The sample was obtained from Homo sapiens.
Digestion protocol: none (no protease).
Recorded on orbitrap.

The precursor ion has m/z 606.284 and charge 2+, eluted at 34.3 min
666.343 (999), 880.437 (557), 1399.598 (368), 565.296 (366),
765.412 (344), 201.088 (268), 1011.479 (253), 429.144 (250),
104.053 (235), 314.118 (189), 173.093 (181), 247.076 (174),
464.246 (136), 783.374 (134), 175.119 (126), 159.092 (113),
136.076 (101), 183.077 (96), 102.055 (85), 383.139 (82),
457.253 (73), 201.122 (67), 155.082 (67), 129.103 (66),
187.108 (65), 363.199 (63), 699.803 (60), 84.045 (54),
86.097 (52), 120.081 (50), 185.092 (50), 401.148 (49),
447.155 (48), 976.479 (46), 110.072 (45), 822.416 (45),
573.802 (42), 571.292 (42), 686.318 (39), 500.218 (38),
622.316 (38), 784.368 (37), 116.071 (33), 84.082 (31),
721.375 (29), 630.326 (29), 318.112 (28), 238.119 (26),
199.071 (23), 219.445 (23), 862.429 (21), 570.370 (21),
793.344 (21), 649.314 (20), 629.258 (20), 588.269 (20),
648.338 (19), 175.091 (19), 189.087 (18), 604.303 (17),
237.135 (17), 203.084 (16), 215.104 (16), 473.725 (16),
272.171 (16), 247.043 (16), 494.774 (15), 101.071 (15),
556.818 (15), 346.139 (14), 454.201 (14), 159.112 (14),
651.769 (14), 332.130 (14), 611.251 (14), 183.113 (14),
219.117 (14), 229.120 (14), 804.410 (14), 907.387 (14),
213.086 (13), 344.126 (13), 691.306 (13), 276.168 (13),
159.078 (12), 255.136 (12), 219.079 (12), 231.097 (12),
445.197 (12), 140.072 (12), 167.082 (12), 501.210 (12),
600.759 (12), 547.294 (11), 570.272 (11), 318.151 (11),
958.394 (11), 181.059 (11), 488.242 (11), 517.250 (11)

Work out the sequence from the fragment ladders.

The precursor at m/z 606.284 with charge 2+ has a neutral mass of 1210.553 Da.

y ladder from the C-terminus, baseline water + proton = 19.018:
y1 175.119: +156.101 = R
y2 276.168: +101.049 = T
y3 363.199: +87.031 = S
y4 464.246: +101.047 = T
y5 565.296: +101.050 = T
y6 666.343: +101.047 = T
y7 765.412: +99.069 = V
y8 880.437: +115.025 = D
y9 1011.479: +131.042 = M
Gap between the last y ion and the whole peptide (MH+): 200.08 = a gap that could be A + E, or C + P

From a start of one proton (1.007), the b ions read from the N-terminal end:
b2 201.088: +200.081 = a gap that could be A + E, or C + P
b3 332.130: +131.042 = M
b4 447.155: +115.025 = D

Together the steps give (200.081 Da)MDVTTTSTR, with each open stretch written as its mass.

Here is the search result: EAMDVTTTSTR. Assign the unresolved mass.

The gap of 200.081 is EA, calculated 200.080.
Its calculated mass is 1210.550 Da, and the precursor gives 1210.553.

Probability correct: 99%
Annotation: {"Imm-E-H2O": 84.045, "a1": 102.055, "Imm-M": 104.053, "a2": 173.093, "int(AM-CO)": 175.091, "y1": 175.119, "b2-H2O": 183.077, "int(VT-H2O)": 183.113, "int(DV-CO)": 187.108, "int(TS)": 189.087, "b2": 201.088, "int(VT)": 201.122, "int(AM)": 203.084, "int(DV)": 215.104, "int(MD-CO)": 219.079, "int(MD)": 247.076, "y2": 276.168, "b3-H2O": 314.118, "int(AMD)": 318.112, "b3": 332.130, "y3": 363.199, "b4-H2O": 429.144, "b4": 447.155, "y4": 464.246, "y5": 565.296, "b6-H2O": 629.258, "y6-H2O": 648.338, "y6-NH3": 649.314, "y6": 666.343, "y7": 765.412, "y8-H2O": 862.429, "y8": 880.437, "y9": 1011.479}